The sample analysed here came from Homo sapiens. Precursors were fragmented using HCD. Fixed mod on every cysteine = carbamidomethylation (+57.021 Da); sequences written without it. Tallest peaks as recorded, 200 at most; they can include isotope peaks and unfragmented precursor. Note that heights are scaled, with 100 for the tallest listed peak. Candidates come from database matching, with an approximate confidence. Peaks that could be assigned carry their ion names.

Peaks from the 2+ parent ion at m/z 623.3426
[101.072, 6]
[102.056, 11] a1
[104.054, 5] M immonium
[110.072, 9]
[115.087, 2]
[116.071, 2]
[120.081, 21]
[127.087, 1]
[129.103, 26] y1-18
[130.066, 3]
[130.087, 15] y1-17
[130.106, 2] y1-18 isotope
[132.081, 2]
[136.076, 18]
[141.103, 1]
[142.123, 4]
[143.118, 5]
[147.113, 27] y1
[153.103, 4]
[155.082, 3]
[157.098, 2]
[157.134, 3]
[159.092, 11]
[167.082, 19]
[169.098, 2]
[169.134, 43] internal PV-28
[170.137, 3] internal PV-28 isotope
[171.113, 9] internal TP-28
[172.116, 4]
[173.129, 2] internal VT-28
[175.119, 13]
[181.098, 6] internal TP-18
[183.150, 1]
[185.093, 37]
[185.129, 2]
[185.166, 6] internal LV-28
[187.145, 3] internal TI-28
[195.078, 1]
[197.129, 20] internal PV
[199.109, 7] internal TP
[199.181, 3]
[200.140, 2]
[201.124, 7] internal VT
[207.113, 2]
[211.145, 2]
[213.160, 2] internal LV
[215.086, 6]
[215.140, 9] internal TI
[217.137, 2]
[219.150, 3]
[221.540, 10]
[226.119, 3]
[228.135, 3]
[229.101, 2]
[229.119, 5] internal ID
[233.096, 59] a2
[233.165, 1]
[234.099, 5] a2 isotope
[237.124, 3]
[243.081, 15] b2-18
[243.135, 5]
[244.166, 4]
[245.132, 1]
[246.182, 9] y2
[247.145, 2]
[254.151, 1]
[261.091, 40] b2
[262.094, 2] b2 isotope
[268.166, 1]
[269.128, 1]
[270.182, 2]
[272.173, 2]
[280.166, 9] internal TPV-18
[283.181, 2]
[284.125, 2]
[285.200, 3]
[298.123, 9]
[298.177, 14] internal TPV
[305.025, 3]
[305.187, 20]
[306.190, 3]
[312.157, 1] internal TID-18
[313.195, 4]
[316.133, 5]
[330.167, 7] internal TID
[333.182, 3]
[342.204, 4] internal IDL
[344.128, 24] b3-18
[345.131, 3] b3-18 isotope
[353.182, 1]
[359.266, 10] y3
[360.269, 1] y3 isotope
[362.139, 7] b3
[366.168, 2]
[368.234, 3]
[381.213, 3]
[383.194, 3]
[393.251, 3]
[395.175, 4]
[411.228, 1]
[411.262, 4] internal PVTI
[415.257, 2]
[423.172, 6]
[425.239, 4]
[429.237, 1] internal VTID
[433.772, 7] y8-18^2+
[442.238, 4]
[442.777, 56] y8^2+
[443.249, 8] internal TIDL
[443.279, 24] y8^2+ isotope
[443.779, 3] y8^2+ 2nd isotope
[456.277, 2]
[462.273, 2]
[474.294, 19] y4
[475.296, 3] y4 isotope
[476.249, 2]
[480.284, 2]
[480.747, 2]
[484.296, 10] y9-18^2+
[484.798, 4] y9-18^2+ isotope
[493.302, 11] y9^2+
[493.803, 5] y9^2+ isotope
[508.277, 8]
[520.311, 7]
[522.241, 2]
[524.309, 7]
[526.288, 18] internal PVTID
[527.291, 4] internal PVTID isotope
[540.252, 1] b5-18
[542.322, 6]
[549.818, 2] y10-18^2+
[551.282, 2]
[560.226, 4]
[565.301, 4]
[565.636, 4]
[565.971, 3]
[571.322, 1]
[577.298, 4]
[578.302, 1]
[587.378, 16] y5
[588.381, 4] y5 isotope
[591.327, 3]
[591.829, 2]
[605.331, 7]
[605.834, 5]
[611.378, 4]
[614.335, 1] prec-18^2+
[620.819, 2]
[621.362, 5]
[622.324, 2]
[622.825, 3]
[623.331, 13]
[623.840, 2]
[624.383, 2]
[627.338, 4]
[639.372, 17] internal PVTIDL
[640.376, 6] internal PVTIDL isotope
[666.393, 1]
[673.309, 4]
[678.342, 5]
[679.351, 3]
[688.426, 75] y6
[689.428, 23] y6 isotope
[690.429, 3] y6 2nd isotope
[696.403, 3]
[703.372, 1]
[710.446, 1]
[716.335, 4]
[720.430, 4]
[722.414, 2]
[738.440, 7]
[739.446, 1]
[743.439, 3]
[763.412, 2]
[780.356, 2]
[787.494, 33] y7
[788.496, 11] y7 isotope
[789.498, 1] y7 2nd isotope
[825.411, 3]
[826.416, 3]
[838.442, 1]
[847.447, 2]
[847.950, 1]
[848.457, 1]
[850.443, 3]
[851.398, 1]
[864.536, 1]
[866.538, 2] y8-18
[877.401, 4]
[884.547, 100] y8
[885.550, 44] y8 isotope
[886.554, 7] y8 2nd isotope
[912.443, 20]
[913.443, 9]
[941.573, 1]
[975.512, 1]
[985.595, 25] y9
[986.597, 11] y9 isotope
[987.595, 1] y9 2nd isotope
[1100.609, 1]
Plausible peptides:
- EMTPVTIDLVK: near certain, 99%
Chemical formula: C55H96N12O18S | Calculated mass: 1244.6686 Da | Protein match: PAX3- and PAX7-binding protein 1 (PAXBP1, Q9Y5B6) | Location: 382-392 | Residues whose order the peaks leave open: E1-M2